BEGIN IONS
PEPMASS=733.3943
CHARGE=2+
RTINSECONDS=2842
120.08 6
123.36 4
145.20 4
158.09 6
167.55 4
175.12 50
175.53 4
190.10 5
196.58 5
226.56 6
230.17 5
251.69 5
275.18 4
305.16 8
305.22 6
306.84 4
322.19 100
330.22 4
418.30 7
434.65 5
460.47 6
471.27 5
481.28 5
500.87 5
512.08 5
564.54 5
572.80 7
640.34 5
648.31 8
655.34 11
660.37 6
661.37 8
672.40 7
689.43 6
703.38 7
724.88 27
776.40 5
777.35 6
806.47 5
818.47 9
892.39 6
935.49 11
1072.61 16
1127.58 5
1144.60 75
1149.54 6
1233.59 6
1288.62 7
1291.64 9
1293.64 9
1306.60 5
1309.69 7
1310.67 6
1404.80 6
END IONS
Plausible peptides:
  (tmtpro)-LRDENPDFR - almost certain
Mods: a TMTpro tag on the N-terminus
Mass error: +6.5 ppm
Intensity explained: 60%
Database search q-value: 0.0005
Source protein: Fatty acyl-CoA reductase 1 (Far1, Q922J9)
Location: 68-76
Protein's organism: Mus musculus
Measured neutral mass: 1464.774 Da
Peak assignments:
120.08 → imm(F)
158.09 → y1-NH3
175.12 → y1
305.16 → y2-NH3
305.22 → cleaved tag
322.19 → y2
418.30 → b1
572.80 → b7++
648.31 → y5
672.40 → b3-NH3
689.43 → b3
724.88 → precursor-NH3++
777.35 → y6
818.47 → b4
892.39 → y7
1127.58 → b7-NH3
1144.60 → b7

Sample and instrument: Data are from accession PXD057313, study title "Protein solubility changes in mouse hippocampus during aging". Biological source: Mus musculus. Sample details: run type: fraction series; material: hippocampus; fraction: 27. The digestion used trypsin. Precursors were fragmented using HCD; instrument: Orbitrap Exploris 480.